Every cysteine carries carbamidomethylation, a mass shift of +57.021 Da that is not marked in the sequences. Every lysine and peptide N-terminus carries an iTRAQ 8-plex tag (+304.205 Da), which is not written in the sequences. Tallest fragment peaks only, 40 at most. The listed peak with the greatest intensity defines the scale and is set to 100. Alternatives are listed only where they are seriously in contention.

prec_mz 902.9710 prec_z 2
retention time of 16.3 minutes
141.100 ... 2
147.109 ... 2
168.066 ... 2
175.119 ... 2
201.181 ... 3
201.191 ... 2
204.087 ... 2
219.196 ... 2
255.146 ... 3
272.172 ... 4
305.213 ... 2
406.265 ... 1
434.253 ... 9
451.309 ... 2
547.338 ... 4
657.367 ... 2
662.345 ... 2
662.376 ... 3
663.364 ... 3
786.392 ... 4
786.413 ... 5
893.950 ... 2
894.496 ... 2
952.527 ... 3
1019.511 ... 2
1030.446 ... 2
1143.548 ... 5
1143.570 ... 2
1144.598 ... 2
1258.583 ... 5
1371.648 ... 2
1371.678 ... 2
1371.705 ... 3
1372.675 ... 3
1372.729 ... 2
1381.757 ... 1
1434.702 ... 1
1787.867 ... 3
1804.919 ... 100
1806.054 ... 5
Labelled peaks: 175.12 y1 +R | 272.17 y2 +P | 657.37 y6 | 786.41 y7 +E | 1143.57 y10 +LED | 1258.58 y11 +D | 1371.68 y12 +I | 434.25 b1 +E | 547.34 b2 +I | 662.38 b3 +D | 1019.51 b6 +LED | 1434.70 b10 | 255.15 y2-NH3 | 406.27 a1 | 893.95 precursor-H2O++ | 1804.92 precursor | 305.21 cleaved tag
Proposed peptides:
1. EIDLEDENTAVPR (prob. 99%)
PTMs: only the fixed ones
Molecular formula: C69[13C]7H125N20[15N]O29
Bonds covered: 8 of 12
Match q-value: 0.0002
Order taken from the database: L4-D6, N8-A10

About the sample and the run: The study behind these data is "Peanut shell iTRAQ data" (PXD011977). The sample material stems from Arachis hypogaea. Conditions of this sample: run type: fraction series; material: shell; extract: high-pH reversed-phase peptide fraction; itraq channels: mixed treatment conditions. Digestion was done with trypsin. The instrument in this experiment was TripleTOF 5600.